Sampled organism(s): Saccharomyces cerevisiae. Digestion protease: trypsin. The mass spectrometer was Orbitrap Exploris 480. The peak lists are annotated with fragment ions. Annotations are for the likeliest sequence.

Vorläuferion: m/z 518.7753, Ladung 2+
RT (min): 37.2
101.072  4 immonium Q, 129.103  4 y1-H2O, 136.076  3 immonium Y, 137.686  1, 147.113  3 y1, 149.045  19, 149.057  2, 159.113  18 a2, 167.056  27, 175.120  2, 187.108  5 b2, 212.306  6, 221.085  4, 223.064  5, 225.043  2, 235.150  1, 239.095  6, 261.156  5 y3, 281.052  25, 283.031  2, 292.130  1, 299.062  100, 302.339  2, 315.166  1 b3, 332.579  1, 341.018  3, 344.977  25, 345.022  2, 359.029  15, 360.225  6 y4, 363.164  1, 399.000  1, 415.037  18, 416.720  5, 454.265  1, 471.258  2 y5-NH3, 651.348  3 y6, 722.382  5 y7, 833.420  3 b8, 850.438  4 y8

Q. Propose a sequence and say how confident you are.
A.
* SVQAYQVGGK (prob. 99%)

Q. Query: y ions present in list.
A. y1, y3, y4, y6, y7 and y8.

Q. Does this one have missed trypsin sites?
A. Zero missed sites.